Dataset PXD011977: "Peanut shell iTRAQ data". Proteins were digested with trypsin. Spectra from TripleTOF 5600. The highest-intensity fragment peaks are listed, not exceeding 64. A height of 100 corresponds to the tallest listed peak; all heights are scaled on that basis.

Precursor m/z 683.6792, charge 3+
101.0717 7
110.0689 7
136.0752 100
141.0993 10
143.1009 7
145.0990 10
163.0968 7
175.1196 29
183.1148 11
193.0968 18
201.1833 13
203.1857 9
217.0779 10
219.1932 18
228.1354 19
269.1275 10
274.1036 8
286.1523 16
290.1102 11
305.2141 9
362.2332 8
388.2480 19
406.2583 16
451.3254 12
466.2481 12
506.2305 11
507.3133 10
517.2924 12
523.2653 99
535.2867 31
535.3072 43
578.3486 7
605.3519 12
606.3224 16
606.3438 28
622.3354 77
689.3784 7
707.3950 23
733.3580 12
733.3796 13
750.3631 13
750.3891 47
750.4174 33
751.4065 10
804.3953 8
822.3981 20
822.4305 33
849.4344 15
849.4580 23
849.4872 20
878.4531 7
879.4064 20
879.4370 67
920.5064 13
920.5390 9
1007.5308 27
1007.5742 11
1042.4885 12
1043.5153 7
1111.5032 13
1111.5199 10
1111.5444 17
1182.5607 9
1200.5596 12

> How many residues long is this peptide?
16 residues.

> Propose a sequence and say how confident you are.
[+304.2054]-TEATDGYSAVQVGYQR, probability 99%

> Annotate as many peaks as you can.
immonium Q 101.0717
immonium Y 136.0752
y1 175.1196
internal VQ 228.1354
internal TDG 274.1036
y2-NH3 286.1523
whole tag 305.2141
b1 406.2583
y3 466.2481
y4-NH3 506.2305
a2 507.3133
b2-H2O 517.2924
y4 523.2653
b2 535.3072
a3 578.3486
b3 606.3438
y5 622.3354
b4-H2O 689.3784
b4 707.3950
y6-NH3 733.3580
y6 750.3891
b5-H2O 804.3953
y15++ 822.3981
b5 822.4305
y7 849.4580
b6 879.4370
y8 920.5064
y9 1007.5308
b7 1042.4885
b8-H2O 1111.5199
b9-H2O 1182.5607
b9 1200.5596

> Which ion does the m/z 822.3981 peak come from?
m/z 822.3981 is labelled y15++, which refers to the last 15 residues (EATDGYSAVQVGYQR), charge 2+.

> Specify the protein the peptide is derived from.
Large ribosomal subunit protein uL3c (Ahy_A03g014243, A0A445DX93), residues 91 to 106 (shared; other genes: 3).